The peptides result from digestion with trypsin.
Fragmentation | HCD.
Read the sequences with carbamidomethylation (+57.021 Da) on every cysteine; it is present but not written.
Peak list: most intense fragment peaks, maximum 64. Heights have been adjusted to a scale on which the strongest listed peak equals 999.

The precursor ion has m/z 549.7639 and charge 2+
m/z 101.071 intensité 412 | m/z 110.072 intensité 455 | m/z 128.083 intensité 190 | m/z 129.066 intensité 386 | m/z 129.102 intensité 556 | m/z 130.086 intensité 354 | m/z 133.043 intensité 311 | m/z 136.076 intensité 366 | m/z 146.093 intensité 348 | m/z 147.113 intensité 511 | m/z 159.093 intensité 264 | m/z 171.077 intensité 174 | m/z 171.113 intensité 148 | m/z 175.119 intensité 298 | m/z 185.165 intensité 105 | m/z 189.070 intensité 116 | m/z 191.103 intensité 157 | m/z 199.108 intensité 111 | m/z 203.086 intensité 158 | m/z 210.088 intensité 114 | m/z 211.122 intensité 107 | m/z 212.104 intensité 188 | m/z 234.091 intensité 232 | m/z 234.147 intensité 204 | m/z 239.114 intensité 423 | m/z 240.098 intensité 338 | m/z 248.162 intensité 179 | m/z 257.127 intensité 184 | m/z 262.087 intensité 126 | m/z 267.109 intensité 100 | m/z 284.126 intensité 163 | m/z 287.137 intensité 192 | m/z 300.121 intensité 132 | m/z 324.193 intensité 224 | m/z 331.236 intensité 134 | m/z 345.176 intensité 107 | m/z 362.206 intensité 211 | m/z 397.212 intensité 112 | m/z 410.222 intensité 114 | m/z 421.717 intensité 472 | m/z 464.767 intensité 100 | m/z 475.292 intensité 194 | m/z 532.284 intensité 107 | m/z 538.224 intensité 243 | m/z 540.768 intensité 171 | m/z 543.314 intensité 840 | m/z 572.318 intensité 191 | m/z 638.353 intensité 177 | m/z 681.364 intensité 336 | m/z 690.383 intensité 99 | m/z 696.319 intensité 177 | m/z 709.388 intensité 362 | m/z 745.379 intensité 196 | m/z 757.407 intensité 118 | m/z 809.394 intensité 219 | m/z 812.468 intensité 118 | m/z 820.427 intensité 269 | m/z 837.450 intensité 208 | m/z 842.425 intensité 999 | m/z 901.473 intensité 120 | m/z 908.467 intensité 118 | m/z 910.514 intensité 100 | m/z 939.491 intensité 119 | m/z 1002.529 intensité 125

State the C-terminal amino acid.
That is lysine (K).

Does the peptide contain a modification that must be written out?
No reportable modification.

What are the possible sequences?
CTQAYLNTK (prob. 99%)

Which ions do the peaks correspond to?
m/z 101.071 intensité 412 imm(Q) | m/z 110.072 intensité 455 ? | m/z 128.083 intensité 190 ? | m/z 129.066 intensité 386 ? | m/z 129.102 intensité 556 y(1)-H2O | m/z 130.086 intensité 354 y(1)-NH3 | m/z 133.043 intensité 311 a(1) | m/z 136.076 intensité 366 imm(Y) | m/z 146.093 intensité 348 ? | m/z 147.113 intensité 511 y(1) | m/z 159.093 intensité 264 ? | m/z 171.077 intensité 174 ? | m/z 171.113 intensité 148 ? | m/z 175.119 intensité 298 ? | m/z 185.165 intensité 105 ? | m/z 189.070 intensité 116 ? | m/z 191.103 intensité 157 ? | m/z 199.108 intensité 111 ? | m/z 203.086 intensité 158 ? | m/z 210.088 intensité 114 ? | m/z 211.122 intensité 107 ? | m/z 212.104 intensité 188 ? | m/z 234.091 intensité 232 a(2) | m/z 234.147 intensité 204 ? | m/z 239.114 intensité 423 ? | m/z 240.098 intensité 338 ? | m/z 248.162 intensité 179 y(2) | m/z 257.127 intensité 184 ? | m/z 262.087 intensité 126 b(2) | m/z 267.109 intensité 100 ? | m/z 284.126 intensité 163 ? | m/z 287.137 intensité 192 ? | m/z 300.121 intensité 132 ? | m/z 324.193 intensité 224 ? | m/z 331.236 intensité 134 ? | m/z 345.176 intensité 107 y(3)-NH3 | m/z 362.206 intensité 211 y(3) | m/z 397.212 intensité 112 ? | m/z 410.222 intensité 114 y(7)-H2O(2+) | m/z 421.717 intensité 472 ? | m/z 464.767 intensité 100 ? | m/z 475.292 intensité 194 y(4) | m/z 532.284 intensité 107 ? | m/z 538.224 intensité 243 ? | m/z 540.768 intensité 171 precursor-H2O(2+) | m/z 543.314 intensité 840 ? | m/z 572.318 intensité 191 ? | m/z 638.353 intensité 177 y(5) | m/z 681.364 intensité 336 ? | m/z 690.383 intensité 99 ? | m/z 696.319 intensité 177 ? | m/z 709.388 intensité 362 y(6) | m/z 745.379 intensité 196 ? | m/z 757.407 intensité 118 ? | m/z 809.394 intensité 219 ? | m/z 812.468 intensité 118 ? | m/z 820.427 intensité 269 y(7)-NH3 | m/z 837.450 intensité 208 y(7) | m/z 842.425 intensité 999 ? | m/z 901.473 intensité 120 ? | m/z 908.467 intensité 118 ? | m/z 910.514 intensité 100 ? | m/z 939.491 intensité 119 ? | m/z 1002.529 intensité 125 ?
Further peaks fit a co-eluting peptide: QQPSDPDALK, 2+, precursor 549.78. Ions: b(2) 257.127, y(3) 331.236, y(5) 543.314, y(7) 745.379, y(8) 842.425